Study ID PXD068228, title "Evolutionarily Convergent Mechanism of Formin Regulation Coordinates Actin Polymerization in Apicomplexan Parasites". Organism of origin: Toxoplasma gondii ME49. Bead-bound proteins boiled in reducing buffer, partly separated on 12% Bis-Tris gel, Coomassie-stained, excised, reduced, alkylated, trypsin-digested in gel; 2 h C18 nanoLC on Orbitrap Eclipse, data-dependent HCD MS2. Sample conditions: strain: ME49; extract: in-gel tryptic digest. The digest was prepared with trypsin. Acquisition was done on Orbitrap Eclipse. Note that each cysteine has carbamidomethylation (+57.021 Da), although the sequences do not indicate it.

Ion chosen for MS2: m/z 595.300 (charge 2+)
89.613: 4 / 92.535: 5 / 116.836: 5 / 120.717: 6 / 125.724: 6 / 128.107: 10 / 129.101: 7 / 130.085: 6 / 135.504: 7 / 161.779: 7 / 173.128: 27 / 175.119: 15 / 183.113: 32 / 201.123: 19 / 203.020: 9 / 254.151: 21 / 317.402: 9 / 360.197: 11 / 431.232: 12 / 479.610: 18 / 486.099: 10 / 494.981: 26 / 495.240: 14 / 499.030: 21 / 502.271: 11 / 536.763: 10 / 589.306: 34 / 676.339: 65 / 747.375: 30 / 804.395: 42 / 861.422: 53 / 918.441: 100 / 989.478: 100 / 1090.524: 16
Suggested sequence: VTAGGGASSAAGQR (0.99)
Molecular formula: C46H80N18O19
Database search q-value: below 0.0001
Protein match: Protein transport protein Sec61 subunit beta (TGME49_211040, A0A125YP59)
Species: Toxoplasma gondii
Residues whose order the peaks leave open: G12-Q13
Ion assignments: a2 = 173.128, y1 = 175.119, b2-18 = 183.113, b2 = 201.123, b3-18 = 254.151, y3 = 360.197, y4 = 431.232, y12^2+ = 495.240, y5 = 502.271, y13-18^2+ = 536.763, y6 = 589.306, y7 = 676.339, y8 = 747.375, y9 = 804.395, y10 = 861.422, y11 = 918.441, y12 = 989.478, y13 = 1090.524